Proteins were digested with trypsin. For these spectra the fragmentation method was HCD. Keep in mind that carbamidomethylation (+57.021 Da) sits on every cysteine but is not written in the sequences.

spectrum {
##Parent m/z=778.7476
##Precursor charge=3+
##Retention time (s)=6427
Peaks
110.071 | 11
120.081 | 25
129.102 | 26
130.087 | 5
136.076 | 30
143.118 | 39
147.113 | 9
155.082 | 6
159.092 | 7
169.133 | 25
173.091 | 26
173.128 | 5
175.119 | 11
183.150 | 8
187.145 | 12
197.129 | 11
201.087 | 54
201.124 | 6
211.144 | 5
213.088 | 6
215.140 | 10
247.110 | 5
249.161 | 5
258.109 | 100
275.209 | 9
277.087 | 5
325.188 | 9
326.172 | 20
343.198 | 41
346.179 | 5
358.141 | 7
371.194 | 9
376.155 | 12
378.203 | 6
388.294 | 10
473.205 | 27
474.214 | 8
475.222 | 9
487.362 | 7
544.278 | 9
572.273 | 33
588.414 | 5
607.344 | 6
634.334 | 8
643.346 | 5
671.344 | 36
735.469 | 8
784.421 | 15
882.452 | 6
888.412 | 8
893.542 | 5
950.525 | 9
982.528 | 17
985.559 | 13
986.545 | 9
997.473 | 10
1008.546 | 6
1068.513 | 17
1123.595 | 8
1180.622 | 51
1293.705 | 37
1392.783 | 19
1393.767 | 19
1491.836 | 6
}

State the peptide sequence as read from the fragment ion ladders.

Neutral mass 2333.221 Da (precursor m/z 778.7476, 3+).

y ions: C-terminus first, starting mass water plus a proton (19.018):
y1 147.113: +128.095 = K
y2 275.209: +128.096 = K
y3 388.294: +113.085 = L/I
y4 487.362: +99.068 = V
y5 588.414: +101.052 = T
y6 735.469: +147.055 = F
y8 893.542: +158.073 = a gap, perhaps A + S, or G + T
y10 1123.595: +230.053 = maybe D + D
y11 1180.622: +57.027 = G
y12 1293.705: +113.083 = L/I
y13 1392.783: +99.078 = V
y14 1491.836: +99.053 = V
MH+ - last y ion: 842.39 = an unread stretch

Series: b; read from: N-terminus; start: a proton (1.007):
b2 201.087: +200.080 = a gap, perhaps A + E
b3 258.109: +57.022 = G
b4 371.194: +113.085 = L/I

The complement of y 1491.836 lies 472.21 from b 371.194: an unread stretch

Sequence with mass gaps: (200.080 Da)GL(472.21 Da)VVLG(230.053 Da)(158.073 Da)FTVLKK. Mass does not tell L from I, so L stands for either.

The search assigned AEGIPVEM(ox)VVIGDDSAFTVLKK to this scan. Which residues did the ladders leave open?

AE accounts for the 200.080 gap (calc. 200.080).
PVEM(ox) accounts for the 472.21 gap (calc. 472.199).
DD accounts for the 230.053 gap (calc. 230.054).
SA accounts for the 158.073 gap (calc. 158.069).
Calculated mass 2333.219 Da; observed 2333.221 Da.

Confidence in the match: almost certain
Fragment ions: 258.109: b3+, 201.087: b2+, 1180.622: y11+, 343.198: a4+, 1293.705: y12+, 671.344: int PVEM(ox)VV, 572.273: int PVEM(ox)V, 473.205: int PVEM(ox), 173.091: a2+, 129.102: y1-H2O+, 120.081: F immonium, 169.133: int PV-CO, 326.172: int PVE, 1392.783: y13+, 982.528: y18++, 376.155: int VEM(ox), 197.129: int PV, 388.294: y3+, 147.113: y1+, 950.525: y18-CH4SO++, 275.209: y2+, 475.222: int VEM(ox)V, 371.194: b4+, 1123.595: y10+, 183.150: int IP-CO, 735.469: y6+, 358.141: int VEM(ox)-H2O, 487.362: y4+, 1491.836: y14+, 201.124: int TV, 173.128: int TV-CO, 277.087: int EM(ox), 893.542: y8+, 346.179: int M(ox)VV, 588.414: y5+, 211.144: int IP, 130.087: y1-NH3+, 247.110: int M(ox)V